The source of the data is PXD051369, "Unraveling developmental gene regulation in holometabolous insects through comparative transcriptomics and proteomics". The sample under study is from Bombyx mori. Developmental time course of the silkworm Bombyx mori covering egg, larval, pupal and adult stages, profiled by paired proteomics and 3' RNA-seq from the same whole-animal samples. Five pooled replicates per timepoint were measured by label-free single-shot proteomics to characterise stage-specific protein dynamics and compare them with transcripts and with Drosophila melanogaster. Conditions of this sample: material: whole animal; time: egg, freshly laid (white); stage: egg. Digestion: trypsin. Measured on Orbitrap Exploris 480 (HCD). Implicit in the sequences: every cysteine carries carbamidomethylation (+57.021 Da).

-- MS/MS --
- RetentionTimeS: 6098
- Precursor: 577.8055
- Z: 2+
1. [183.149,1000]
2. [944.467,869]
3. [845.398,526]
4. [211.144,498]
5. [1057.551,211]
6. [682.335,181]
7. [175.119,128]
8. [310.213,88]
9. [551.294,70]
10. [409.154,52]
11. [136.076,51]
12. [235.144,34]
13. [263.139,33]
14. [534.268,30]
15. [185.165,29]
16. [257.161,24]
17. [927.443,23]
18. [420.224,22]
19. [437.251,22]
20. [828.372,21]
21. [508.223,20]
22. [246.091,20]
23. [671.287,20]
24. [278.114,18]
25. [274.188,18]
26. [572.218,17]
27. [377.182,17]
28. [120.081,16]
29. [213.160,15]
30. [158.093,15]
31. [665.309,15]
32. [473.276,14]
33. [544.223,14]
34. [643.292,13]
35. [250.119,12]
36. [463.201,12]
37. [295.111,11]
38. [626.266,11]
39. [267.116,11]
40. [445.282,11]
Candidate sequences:
  PIVYMNYVR, 0.99
Mods: none
Formula: C54H83N13O13S
Mass error: +0.9 ppm
Peptide ends: one end was not made by the enzyme
Order taken from the database: none
Annotated peaks:
175.119	y1
274.188	y2
437.251	y3
551.294	y4
682.335	y5
845.398	y6
944.467	y7
1057.551	y8
211.144	b2
310.213	b3
473.276	b4
158.093	y1-NH3
257.161	y2-NH3
420.224	y3-NH3
534.268	y4-NH3
665.309	y5-NH3
828.372	y6-NH3
927.443	y7-NH3
183.149	a2
445.282	a4
185.165	internal-IV-CO
213.160	internal-IV
235.144	internal-VY-CO
246.091	internal-MN
250.119	internal-NY-CO
263.139	internal-VY
267.116	internal-YM-CO
278.114	internal-NY
295.111	internal-YM
377.182	internal-NYV
409.154	internal-YMN
508.223	internal-VYMN
572.218	internal-YMNY
136.076	imm Y